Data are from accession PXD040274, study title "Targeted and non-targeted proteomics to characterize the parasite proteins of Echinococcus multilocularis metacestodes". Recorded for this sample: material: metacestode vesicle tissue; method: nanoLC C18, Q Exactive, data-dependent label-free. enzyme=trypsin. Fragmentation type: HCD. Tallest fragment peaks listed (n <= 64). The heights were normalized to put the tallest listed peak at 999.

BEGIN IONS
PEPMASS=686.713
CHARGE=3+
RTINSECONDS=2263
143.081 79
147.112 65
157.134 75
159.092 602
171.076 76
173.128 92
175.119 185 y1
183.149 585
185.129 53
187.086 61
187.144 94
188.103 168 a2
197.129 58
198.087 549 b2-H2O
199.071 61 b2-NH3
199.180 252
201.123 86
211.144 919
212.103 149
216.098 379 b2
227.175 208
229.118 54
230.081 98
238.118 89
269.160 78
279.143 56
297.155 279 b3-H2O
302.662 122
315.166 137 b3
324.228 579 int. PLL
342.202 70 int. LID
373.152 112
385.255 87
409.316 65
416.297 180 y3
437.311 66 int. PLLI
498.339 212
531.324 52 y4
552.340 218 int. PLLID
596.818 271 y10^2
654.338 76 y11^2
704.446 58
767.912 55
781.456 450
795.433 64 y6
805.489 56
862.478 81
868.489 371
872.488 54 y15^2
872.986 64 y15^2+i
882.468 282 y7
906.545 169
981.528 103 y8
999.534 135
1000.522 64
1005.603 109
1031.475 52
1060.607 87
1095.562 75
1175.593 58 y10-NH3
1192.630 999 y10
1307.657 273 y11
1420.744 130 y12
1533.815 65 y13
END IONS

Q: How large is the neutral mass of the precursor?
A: With 1.00728 as the proton mass, (m/z − 1.00728) × 3 = 2057.117 Da.

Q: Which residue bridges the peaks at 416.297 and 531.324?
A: For a gap of 115.027, the match is aspartate (D), with residue mass 115.027.

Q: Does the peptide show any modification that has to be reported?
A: Negative.

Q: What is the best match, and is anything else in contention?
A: NTVPLLIDPNVSTYDKLR
Conf.: 0.99
Another precursor seems to contribute: GEWMSPADLPLR (2+, m/z 686.34): b3 373.15, y3 385.26, y4 498.34, y7 781.46, y8 868.49, y9 999.53